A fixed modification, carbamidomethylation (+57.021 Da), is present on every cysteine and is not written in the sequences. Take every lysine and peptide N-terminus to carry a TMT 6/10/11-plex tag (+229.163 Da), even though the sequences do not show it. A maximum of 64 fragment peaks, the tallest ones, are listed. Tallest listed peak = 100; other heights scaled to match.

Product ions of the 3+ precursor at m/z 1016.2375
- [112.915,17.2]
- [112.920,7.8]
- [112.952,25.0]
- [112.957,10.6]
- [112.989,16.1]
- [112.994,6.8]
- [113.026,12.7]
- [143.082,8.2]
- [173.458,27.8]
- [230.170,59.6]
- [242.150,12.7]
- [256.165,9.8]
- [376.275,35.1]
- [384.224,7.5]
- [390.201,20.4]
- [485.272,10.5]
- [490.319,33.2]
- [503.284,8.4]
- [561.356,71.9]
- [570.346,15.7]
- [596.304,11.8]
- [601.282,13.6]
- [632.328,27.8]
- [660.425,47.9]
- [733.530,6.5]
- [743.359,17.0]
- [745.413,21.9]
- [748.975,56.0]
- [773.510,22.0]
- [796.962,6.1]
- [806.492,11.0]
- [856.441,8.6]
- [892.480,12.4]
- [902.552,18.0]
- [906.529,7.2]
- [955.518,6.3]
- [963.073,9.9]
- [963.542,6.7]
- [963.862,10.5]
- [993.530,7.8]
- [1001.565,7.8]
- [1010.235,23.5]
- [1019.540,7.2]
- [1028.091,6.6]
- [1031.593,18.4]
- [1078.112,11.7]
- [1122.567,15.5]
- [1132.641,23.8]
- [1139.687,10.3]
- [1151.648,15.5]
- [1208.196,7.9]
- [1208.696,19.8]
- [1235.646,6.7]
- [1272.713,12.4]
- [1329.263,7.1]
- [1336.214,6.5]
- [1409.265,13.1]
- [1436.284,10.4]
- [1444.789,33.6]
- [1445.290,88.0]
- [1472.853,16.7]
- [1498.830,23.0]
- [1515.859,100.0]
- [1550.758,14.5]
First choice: CLELFTELAEDKENYKK, 0.99
PTMs: only the fixed ones; Molecular formula: C126[13C]16H228N26[15N]4O40S; Calculated mass: 3045.6868 Da; Precursor mass error: +1.3 ppm; Matched intensity: 37%; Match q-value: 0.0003; From protein: Heat shock protein HSP 90-alpha (HSP90AA1, P07900); Protein positions: 420-436; Neutral mass: 3045.691 Da
Assignments:
| m/z | ion |
|---|---|
| 230.170 | cleaved tag |
| 376.275 | y1 |
| 390.201 | b1 |
| 485.272 | b2-H2O |
| 503.284 | b2 |
| 570.346 | y5++ |
| 632.328 | b3 |
| 733.530 | y2 |
| 745.413 | b4 |
| 748.975 | y6++ |
| 806.492 | y7++ |
| 892.480 | b5 |
| 906.529 | y9++ |
| 963.073 | y10++ |
| 993.530 | b6 |
| 1010.235 | precursor-H2O+++ |
| 1078.112 | y12++ |
| 1122.567 | b7 |
| 1139.687 | y5 |
| 1151.648 | y13++ |
| 1208.196 | y14++ |
| 1208.696 | y14++ isotope |
| 1235.646 | b8 |
| 1272.713 | y15++ |
| 1329.263 | y16++ |
| 1336.214 | b16++ |
| 1550.758 | b11 |

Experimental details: Sample from Homo sapiens. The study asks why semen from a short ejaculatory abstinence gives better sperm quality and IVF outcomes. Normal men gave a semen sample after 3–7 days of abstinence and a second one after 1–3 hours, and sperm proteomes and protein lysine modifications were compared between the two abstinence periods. Conditions of this sample: material: sperm from semen; clinical group: normal. Digestion of the proteins employed trypsin. MS instrument: Orbitrap Fusion | fragmentation: HCD.